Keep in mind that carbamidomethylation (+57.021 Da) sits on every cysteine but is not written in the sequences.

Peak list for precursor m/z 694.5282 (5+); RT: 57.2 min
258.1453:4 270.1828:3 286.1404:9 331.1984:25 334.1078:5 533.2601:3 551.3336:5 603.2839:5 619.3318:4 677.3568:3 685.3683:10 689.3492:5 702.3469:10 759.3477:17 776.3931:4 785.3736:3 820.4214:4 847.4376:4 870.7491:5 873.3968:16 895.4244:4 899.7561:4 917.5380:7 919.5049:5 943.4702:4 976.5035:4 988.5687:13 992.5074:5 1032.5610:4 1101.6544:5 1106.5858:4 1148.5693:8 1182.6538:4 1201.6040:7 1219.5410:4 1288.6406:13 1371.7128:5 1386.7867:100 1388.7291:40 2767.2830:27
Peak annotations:
ion	m/z
y3+	331.1984
y5+	533.2601
y7+	759.3477
y8+	873.3968
y10+	1148.5693
y24+	2767.2830
b3+	270.1828
b6+	603.2839
b7+	702.3469
VAS internal	258.1453
DVA internal	286.1404
AM(ox)D internal	334.1078
Likeliest peptide: VGIAM(ox)DVASSEFYKDGKYDLDFKNPESDPSK
Assignment confidence: fairly confident
Competing matches: none in contention
Elemental formula: C153H230N36O54S
Calculated monoisotopic mass: 3467.6079 Da
Precursor mass error: -0.9 ppm
Share of listed intensity explained: 32%
Bonds covered: 8 of 30
Order not shown by the fragments: V1-I3, A4-D6, A8-D21, F22-K23, P25-E26, S27-D28, P29-K31

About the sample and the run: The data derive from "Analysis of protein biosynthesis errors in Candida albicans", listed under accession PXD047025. Biological source: Candida albicans. For digestion, trypsin was used. These spectra were measured on Q Exactive.